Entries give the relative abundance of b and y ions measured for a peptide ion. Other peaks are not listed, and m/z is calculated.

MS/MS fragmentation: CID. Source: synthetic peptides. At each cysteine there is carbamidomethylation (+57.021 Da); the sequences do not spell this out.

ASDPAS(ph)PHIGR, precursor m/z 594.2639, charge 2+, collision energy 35
```text
(175.119,20) y1
(232.140,70) y2
(274.103,80) b3
(345.224,70) y3
(373.671,10) y6 2+
(409.189,1000) y7 2+
(442.193,30) b5
(457.716,730) y8 2+
(482.283,20) y4
(507.208,30) b10 2+
(515.229,180) y9 2+
(558.745,70) y10 2+
(579.336,300) y5
(706.244,20) b7
(746.335,50) y6
(817.372,40) y7
(843.303,20) b8
(914.424,150) y8
(956.387,60) b9
(1013.409,20) b10
(1029.451,10) y9
```

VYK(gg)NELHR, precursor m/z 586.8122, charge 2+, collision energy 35
```text
(175.119,100) y1
(263.139,30) b2
(312.178,320) y2
(425.262,220) y3
(455.746,1000) y6 2+
(505.277,420) b3
(537.278,740) y7 2+
(554.305,210) y4
(619.320,40) b4
(668.347,640) y5
(748.362,80) b5
(861.446,120) b6
(910.485,350) y6
(998.505,270) b7
(1073.549,30) y7
```

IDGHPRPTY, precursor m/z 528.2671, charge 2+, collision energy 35
```text
(380.182,80) y3
(385.701,60) y6 2+
(414.212,400) y7 2+
(423.199,290) b4
(437.730,40) b8 2+
(471.725,170) y8 2+
(520.251,110) b5
(536.283,20) y4
(633.336,1000) y5
(676.353,90) b6
(770.394,10) y6
(827.416,40) y7
(942.443,10) y8
```

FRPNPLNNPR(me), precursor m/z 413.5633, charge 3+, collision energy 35
```text
(257.640,20) y4 2+
(286.187,30) y2
(306.666,280) b5 2+
(363.208,950) b6 2+
(400.230,100) y3
(401.230,20) b3
(420.230,30) b7 2+
(468.257,30) y8 2+
(477.251,30) b8 2+
(514.273,1000) y4
(515.273,210) b4
(725.409,10) b6
```

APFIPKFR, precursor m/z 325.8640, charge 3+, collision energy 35
```text
(169.097,83) b2
(274.171,62) y4 2+
(316.166,250) b3
(401.237,104) b7 2+
(404.247,875) y6 2+
(452.774,1000) y7 2+
(547.335,125) y4
```

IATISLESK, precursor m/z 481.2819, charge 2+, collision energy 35
```text
(147.113,20) y1
(185.128,300) b2
(234.145,100) y2
(282.155,40) y5 2+
(286.176,140) b3
(338.697,20) y6 2+
(363.187,90) y3
(389.221,90) y7 2+
(399.260,110) b4
(424.740,240) y8 2+
(476.271,30) y4
(486.292,10) b5
(563.304,470) y5
(599.376,90) b6
(676.388,270) y6
(728.419,220) b7
(777.435,1000) y7
(815.451,30) b8
(848.472,160) y8
```

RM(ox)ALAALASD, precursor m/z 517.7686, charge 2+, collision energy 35
```text
(221.077,260) y2
(292.114,130) y3
(315.673,10) b6 2+
(372.215,170) b7 2+
(375.181,10) b3
(405.198,90) y4
(407.734,730) b8 2+
(451.250,1000) b9 2+
(476.235,60) y5
(488.265,40) b4
(547.272,30) y6
(559.302,70) b5
(630.339,140) b6
(660.356,10) y7
(743.423,410) b7
(814.460,570) b8
(878.429,10) y9
```